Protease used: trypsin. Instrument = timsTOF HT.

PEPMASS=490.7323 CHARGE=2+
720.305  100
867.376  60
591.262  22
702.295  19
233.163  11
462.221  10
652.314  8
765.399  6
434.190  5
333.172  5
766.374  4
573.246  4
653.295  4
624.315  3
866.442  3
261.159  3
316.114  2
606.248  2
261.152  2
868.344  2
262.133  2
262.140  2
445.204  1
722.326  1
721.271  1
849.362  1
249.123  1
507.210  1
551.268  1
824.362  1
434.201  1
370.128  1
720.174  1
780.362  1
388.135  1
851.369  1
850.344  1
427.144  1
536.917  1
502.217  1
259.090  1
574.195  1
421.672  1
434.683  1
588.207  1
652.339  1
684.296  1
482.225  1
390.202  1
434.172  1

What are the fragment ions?
y2+ +DK at 262.140, y4+ +EA at 462.221, y5+ +E at 591.262, y6+ +E at 720.305, y7+ +F at 867.376, y7++ at 434.190, b2+ +LF at 261.159, b3+ +E at 390.202, y5-H2O+ at 573.246, y6-H2O+ at 702.295, y7-H2O+ at 849.362, y7-NH3+ at 850.344, a2+ at 233.163, internal EAD at 316.114, internal EEE-H2O at 370.128, internal EEE at 388.135

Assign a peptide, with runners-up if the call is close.
LFEEEADK
Estimated confidence: 99%
Runners-up: none close

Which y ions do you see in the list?
y2, y4, y5, y6 and y7.

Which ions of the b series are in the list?
b2 and b3.